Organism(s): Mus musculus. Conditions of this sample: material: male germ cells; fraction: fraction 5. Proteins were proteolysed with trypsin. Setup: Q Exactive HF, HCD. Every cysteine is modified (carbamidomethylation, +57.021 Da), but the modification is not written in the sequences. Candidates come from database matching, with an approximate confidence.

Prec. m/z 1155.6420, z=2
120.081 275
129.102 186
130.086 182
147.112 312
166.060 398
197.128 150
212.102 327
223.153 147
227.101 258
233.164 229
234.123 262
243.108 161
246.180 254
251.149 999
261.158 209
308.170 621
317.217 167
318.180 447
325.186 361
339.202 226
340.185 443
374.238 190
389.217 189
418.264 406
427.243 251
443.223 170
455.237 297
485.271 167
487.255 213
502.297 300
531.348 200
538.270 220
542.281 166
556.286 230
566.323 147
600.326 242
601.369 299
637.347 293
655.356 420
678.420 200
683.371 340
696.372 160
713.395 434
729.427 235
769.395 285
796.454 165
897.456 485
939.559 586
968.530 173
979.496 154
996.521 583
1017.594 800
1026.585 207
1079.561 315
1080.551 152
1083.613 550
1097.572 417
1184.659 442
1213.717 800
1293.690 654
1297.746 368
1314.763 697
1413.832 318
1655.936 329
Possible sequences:
1. IHGFTVNQVTPVPELFLTAVK	0.99
Formula: C109H172N26O29
Mass error: -3.9 ppm
Explained intensity: 69%
Cleavages seen: 16 of 20
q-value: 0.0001
Protein: Presequence protease, mitochondrial (Pitrm1, Q8K411)
Observed mass: 2309.269 Da
Peak labels:
147.112,y1
246.180,y2
317.217,y3
418.264,y4
531.348,y5
678.420,y6
1017.594,y9
1213.717,y11
1314.763,y12
1413.832,y13
1655.936,y15
251.149,b2
308.170,b3
455.237,b4
556.286,b5
655.356,b6
769.395,b7
897.456,b8
996.521,b9
1097.572,b10
1293.690,b12
129.102,y1-H2O
130.086,y1-NH3
1297.746,y12-NH3
538.270,b5-H2O
637.347,b6-H2O
979.496,b9-NH3
1079.561,b10-H2O
1080.551,b10-NH3
223.153,a2
427.243,a4
968.530,a9
197.128,internal-PV
227.101,internal-PE
233.164,internal-LF-CO
243.108,internal-NQ
261.158,internal-LF
340.185,internal-PEL
443.223,internal-TVNQ
487.255,internal-PELF
683.371,internal-PVPELF
120.081,imm(F)